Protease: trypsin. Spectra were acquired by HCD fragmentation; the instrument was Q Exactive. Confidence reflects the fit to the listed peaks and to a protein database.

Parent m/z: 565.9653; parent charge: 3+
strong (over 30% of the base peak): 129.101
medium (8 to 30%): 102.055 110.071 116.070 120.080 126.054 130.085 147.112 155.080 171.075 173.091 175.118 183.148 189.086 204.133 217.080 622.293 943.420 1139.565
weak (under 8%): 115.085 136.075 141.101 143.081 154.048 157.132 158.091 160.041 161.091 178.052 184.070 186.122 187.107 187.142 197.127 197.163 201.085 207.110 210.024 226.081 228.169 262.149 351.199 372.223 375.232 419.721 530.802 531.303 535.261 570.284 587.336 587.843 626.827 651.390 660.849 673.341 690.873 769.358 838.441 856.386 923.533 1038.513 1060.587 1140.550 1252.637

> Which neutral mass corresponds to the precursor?
Using (m/z − 1.00728) × 3, the mass is 1694.874 Da.

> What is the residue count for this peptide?
Residue count: 15.

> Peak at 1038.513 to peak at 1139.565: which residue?
Between the peaks lies a gap of 101.052, matching threonine (T), for which the residue mass is 101.048.

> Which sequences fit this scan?
SEVKLTAETRTEFGK (0.99)

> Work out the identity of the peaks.
147.112 -> y1, 204.133 -> y2, 351.199 -> y3, 838.441 -> y7, 419.721 -> y7^2, 1038.513 -> y9, 1139.565 -> y10, 570.284 -> y10^2, 1252.637 -> y11, 626.827 -> y11^2, 690.873 -> y12^2, 217.080 -> b2, 673.341 -> b12^2, 129.101 -> y1-H2O, 130.085 -> y1-NH3, 186.122 -> y2-H2O, 187.107 -> y2-NH3, 189.086 -> a2, 102.055 -> E immonium, 120.080 -> F immonium
Probably co-isolated: STSSFSC(+57.02)LSR (2+), giving 175.118 -> y1, 262.149 -> y2, 375.232 -> y3, 535.261 -> y4, 622.293 -> y5, 769.358 -> y6, 856.386 -> y7, 943.420 -> y8